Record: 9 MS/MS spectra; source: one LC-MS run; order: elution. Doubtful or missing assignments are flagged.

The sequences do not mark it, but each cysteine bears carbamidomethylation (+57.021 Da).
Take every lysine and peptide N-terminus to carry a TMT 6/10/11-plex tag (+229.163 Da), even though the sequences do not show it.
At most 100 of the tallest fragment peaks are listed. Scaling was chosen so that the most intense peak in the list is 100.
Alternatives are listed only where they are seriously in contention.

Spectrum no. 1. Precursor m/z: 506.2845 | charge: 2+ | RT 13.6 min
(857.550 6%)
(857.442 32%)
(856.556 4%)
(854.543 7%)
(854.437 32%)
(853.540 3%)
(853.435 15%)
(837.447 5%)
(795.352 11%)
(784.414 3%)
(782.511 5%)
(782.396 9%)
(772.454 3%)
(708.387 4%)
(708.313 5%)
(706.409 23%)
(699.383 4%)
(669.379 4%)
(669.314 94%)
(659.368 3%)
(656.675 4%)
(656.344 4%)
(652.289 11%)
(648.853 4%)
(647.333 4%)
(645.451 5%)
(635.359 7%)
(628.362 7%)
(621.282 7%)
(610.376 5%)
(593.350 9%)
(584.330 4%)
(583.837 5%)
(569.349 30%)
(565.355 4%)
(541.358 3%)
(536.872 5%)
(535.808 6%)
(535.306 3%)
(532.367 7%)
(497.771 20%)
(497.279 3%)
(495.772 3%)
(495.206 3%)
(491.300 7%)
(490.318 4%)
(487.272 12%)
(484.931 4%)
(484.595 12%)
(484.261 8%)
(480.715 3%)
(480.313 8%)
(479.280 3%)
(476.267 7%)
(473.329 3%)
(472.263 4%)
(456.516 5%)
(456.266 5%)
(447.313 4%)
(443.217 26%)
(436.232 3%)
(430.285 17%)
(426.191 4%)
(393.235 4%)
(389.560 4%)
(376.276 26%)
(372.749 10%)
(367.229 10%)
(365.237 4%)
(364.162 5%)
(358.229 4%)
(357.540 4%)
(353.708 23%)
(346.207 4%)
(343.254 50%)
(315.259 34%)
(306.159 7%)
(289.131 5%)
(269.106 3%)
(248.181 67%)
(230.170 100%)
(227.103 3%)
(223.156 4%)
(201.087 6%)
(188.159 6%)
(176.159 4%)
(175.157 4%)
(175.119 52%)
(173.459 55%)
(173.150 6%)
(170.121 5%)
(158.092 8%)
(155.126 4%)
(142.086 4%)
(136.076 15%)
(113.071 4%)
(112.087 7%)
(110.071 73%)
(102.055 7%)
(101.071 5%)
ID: no reliable match
Neutral mass: 1010.554 Da

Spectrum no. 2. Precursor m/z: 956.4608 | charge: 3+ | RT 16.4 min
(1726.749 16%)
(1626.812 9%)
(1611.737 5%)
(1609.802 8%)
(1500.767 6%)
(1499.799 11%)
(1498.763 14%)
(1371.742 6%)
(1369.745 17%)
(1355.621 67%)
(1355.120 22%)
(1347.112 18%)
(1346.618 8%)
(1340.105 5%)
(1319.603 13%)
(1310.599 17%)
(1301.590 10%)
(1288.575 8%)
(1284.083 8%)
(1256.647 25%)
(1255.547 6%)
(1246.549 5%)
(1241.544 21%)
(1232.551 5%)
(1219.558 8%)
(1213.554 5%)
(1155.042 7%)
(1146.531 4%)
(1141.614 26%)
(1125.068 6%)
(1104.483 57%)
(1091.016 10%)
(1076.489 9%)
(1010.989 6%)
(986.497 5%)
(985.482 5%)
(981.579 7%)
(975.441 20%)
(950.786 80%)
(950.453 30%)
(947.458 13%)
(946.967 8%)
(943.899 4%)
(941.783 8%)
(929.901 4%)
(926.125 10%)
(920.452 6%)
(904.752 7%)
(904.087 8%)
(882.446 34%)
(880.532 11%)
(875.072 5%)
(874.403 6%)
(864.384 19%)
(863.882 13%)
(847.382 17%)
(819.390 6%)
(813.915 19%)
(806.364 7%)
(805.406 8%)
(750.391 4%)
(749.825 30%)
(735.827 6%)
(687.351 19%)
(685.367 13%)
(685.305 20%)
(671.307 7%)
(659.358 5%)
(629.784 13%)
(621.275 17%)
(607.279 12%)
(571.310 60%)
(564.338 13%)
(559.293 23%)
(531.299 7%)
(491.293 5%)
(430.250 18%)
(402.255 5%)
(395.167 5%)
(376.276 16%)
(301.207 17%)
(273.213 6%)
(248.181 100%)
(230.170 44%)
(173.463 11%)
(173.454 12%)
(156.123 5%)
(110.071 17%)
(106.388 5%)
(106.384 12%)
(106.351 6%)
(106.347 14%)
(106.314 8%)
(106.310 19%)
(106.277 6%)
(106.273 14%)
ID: no reliable match
Neutral mass: 2866.361 Da

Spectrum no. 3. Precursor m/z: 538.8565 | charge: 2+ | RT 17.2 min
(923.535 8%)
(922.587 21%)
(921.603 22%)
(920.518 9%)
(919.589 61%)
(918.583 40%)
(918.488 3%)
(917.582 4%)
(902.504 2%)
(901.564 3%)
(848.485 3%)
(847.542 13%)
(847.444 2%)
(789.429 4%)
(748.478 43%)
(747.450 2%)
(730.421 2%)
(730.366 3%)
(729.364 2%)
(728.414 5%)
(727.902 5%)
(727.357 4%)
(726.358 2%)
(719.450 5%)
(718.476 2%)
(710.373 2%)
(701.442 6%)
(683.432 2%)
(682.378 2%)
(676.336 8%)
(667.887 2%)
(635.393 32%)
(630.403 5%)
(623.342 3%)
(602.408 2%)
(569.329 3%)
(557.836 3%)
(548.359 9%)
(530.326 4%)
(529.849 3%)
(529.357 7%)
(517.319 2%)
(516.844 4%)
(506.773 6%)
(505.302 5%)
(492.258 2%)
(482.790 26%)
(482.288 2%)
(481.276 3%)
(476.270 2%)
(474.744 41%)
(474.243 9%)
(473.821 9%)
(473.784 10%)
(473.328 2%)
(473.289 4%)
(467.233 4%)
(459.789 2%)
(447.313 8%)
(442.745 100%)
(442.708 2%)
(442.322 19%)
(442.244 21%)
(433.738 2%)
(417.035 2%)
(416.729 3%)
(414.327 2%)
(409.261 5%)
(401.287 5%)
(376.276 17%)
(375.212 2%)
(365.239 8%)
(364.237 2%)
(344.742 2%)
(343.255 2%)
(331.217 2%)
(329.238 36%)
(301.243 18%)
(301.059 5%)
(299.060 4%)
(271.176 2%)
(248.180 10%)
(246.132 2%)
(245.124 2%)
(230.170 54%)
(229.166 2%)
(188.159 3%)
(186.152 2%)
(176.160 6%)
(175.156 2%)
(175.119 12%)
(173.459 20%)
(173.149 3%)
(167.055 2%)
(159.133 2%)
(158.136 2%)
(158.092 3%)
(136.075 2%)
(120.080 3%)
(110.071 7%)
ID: VLSFLIR [60%]; or another sequence or form [40%]
Neutral mass: 1075.698 Da
Explained peaks: Imm-F 120.08; y(1)-NH3+ 158.09; y(1)+ 175.12; intact tag 230.17; y(2)-NH3+ 271.18; a(1)+ 301.24; b(1)+ 329.24; y(3)+ 401.29; a(2)+ 414.33; b(2)+ 442.32; b(3)+ 529.36; precursor-H2O++ 529.85; y(4)+ 548.36; y(5)+ 635.39; y(6)+ 748.48

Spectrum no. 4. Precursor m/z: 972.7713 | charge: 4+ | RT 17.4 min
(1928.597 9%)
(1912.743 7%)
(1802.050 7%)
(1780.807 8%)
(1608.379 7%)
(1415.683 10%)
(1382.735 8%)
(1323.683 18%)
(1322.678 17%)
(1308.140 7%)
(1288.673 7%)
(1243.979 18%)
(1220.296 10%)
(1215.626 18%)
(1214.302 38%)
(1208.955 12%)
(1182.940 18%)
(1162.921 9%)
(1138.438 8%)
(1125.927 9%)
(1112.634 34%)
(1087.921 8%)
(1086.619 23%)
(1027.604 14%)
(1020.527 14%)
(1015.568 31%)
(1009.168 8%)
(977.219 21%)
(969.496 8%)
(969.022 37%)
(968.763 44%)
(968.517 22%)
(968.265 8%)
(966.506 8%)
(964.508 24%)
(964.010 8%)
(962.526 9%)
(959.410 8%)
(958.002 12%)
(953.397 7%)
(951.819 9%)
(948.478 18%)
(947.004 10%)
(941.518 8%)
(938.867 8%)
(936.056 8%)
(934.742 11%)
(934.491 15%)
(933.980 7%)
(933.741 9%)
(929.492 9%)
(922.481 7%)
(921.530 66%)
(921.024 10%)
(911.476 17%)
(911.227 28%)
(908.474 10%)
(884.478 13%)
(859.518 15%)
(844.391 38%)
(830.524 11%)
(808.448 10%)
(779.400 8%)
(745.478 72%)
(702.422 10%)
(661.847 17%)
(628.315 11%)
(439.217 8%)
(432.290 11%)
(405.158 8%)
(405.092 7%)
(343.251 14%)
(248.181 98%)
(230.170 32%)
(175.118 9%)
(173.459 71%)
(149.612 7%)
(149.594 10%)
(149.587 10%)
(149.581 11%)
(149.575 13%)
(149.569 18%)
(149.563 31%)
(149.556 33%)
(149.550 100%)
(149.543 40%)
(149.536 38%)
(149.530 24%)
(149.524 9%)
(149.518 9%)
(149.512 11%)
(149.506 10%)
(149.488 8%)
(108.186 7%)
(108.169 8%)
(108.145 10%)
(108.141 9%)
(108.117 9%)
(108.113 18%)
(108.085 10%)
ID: unassigned
Neutral mass: 3887.056 Da

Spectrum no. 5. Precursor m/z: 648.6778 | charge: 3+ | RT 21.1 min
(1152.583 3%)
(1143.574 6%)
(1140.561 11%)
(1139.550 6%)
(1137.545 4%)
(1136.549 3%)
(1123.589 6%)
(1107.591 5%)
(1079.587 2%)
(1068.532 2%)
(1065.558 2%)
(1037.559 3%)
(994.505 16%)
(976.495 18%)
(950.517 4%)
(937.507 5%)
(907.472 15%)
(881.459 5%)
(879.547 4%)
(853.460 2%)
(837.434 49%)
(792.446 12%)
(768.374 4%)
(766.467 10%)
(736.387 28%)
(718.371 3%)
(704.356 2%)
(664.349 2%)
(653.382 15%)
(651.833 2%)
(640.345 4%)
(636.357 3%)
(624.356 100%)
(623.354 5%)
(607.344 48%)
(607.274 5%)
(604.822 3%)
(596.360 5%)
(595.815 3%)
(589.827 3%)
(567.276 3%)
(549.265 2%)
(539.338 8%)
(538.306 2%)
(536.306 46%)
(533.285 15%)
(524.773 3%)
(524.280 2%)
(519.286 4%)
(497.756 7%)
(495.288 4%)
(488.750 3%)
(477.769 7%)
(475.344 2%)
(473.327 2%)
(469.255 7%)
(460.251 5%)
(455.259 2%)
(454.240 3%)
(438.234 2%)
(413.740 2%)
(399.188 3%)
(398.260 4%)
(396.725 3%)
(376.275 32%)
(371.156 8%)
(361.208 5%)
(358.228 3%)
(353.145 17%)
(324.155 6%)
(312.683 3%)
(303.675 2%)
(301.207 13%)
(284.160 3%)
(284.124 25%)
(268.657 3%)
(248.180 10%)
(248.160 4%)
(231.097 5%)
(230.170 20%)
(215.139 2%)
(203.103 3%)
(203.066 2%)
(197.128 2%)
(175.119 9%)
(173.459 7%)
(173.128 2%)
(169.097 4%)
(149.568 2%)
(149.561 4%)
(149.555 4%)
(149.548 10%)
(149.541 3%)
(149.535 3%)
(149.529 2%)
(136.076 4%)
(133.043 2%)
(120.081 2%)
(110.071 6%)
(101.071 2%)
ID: APPEPADSLTEACK [99%]
Mods: only the fixed ones
Monoisotopic mass: 1943.0076 Da
Protein: Huntingtin-interacting protein 1 (HIP1, O00291)
Neutral mass: 1943.012 Da
Explained peaks: Imm-C(cam) 133.04; int(PA) 169.10; int(LT-H2O) 197.13; int(DS) 203.07; int(TE-CO) 203.10; int(LT) 215.14; intact tag 230.17; int(TE) 231.10; y(2)++ 268.66; int(PAD) 284.12; b(1)+ 301.21; int(PPE) 324.16; int(PADS) 371.16; y(1)+ 376.28; b(2)+ 398.26; y(2)+ 536.31; a(4)+ 596.36; int(PPEPAD) 607.27; y(3)+ 607.34; b(4)+ 624.36; y(10)-H2O++ 651.83; y(4)-H2O+ 718.37; y(4)+ 736.39; b(6)+ 792.45; y(5)+ 837.43; b(7)+ 907.47; y(6)+ 950.52; b(8)-H2O+ 976.50; b(8)+ 994.51; y(7)+ 1037.56; a(9)+ 1079.59; b(9)+ 1107.59; y(8)+ 1152.58
Likely also present: QHLGGSQQLLNYK, 3+, precursor 648.71. Ions: b(2)+ 495.29; y(2)+ 539.34; y(3)+ 653.38; y(4)+ 766.47; y(5)+ 879.55; b(7)+ 937.51; b(8)+ 1065.56

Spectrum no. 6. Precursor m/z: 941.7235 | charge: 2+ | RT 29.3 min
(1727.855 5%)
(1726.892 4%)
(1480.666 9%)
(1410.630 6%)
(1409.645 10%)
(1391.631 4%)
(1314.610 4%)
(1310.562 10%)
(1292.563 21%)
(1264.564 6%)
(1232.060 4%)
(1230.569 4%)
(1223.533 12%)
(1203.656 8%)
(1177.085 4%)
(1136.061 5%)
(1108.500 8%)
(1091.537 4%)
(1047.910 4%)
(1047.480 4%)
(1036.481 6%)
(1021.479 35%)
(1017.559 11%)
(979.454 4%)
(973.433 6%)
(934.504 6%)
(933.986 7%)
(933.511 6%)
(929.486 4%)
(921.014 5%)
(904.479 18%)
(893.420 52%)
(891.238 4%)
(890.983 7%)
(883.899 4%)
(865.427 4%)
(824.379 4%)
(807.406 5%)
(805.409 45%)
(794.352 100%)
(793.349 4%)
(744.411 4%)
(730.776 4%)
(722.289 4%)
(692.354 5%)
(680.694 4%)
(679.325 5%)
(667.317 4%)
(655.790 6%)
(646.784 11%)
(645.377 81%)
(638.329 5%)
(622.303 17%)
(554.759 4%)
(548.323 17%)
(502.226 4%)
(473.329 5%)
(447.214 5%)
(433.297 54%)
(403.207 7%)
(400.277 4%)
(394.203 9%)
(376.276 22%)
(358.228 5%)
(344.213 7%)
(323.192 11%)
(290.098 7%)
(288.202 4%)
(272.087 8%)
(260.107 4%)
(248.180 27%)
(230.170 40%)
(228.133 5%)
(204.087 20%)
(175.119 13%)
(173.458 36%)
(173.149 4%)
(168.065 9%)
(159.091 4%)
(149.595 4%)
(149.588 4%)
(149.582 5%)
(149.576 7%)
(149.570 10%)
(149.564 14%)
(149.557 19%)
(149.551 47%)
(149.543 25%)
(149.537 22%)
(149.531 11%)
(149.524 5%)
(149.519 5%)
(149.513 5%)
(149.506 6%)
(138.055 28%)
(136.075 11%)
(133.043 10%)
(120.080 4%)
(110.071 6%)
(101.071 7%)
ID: no peptide assigned
Neutral mass: 1881.432 Da

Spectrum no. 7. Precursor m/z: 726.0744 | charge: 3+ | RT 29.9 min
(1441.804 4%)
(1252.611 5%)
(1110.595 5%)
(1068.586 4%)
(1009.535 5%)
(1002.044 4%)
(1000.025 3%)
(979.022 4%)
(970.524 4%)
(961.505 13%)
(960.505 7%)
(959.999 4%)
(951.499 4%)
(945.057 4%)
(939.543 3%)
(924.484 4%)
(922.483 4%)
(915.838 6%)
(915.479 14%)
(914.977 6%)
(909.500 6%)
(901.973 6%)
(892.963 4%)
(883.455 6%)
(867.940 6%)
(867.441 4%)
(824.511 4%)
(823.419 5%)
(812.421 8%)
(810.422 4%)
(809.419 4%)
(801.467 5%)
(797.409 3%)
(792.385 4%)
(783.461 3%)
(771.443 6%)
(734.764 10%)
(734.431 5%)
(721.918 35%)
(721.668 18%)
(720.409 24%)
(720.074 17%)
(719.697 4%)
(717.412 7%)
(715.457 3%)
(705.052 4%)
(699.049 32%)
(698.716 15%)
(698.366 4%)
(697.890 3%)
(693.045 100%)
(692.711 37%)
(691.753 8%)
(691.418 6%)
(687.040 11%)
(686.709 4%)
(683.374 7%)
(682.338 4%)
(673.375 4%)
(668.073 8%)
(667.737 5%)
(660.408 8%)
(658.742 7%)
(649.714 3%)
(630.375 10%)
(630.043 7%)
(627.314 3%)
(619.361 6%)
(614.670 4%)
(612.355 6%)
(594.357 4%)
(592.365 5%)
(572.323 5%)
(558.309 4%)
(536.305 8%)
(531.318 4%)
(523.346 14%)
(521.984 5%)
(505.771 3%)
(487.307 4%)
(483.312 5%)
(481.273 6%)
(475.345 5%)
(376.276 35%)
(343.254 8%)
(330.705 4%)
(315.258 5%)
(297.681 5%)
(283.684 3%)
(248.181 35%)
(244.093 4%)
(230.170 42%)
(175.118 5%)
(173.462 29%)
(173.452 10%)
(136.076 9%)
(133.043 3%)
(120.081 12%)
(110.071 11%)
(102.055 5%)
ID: unassigned
Neutral mass: 2175.201 Da

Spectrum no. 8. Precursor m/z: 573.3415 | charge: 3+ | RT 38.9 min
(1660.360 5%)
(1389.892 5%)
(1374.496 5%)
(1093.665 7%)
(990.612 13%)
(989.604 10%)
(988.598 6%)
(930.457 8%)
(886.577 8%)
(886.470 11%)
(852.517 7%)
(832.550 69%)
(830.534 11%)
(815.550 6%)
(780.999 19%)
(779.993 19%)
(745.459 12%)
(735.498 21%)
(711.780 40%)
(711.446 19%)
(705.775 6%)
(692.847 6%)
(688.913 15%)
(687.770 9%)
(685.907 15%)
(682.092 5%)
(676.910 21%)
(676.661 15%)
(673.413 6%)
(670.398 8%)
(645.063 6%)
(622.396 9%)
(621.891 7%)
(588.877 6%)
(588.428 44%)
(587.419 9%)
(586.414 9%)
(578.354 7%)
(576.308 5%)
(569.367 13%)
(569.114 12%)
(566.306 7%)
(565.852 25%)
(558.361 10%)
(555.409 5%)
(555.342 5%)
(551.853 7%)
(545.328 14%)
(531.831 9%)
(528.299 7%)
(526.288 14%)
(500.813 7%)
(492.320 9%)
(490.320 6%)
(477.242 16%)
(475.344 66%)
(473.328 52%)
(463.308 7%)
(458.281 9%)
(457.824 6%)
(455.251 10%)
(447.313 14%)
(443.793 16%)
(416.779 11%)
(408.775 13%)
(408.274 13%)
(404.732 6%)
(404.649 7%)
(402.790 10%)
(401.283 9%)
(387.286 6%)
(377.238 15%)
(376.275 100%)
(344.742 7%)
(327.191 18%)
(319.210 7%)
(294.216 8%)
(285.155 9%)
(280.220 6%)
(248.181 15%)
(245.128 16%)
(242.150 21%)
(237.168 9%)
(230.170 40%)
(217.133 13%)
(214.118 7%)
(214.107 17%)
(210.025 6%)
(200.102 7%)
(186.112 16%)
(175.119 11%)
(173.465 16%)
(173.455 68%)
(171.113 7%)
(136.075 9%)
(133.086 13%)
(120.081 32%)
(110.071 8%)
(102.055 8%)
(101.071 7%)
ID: not identified
Neutral mass: 1717.003 Da

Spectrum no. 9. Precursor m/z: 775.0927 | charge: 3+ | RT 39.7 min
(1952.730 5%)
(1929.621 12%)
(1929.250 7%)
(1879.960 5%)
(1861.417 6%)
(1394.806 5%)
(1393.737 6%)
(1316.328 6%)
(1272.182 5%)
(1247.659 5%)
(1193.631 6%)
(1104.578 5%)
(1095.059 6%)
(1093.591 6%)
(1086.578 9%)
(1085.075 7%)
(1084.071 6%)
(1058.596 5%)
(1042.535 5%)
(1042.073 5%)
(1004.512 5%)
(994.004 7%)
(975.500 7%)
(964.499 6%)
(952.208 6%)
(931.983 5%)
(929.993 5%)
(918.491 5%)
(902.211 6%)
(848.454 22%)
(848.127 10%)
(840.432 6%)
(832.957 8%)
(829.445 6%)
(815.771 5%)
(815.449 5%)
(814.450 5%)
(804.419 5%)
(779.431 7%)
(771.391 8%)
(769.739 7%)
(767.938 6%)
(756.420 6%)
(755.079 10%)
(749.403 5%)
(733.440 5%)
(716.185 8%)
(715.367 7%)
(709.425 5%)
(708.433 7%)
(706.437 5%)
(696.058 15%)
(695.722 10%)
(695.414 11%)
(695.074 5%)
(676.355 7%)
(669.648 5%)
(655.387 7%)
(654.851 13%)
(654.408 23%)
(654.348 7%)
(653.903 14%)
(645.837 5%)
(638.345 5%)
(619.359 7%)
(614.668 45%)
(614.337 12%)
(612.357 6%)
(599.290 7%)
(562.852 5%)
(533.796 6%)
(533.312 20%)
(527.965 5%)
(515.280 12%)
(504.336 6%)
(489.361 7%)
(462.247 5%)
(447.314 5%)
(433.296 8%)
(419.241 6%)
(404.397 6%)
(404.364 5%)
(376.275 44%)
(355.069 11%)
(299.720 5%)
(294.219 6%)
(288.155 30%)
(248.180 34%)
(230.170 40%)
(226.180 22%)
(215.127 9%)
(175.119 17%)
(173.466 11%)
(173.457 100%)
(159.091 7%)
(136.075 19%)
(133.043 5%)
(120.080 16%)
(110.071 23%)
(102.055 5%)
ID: no peptide assigned
Neutral mass: 2322.256 Da

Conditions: Source organism: Homo sapiens. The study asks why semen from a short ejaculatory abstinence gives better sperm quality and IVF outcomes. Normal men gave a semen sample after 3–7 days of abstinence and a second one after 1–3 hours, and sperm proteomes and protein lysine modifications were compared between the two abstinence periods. Sample conditions: material: sperm from semen; clinical group: normal. Protease used: trypsin. Fragmentation by HCD; spectra measured on Orbitrap Fusion.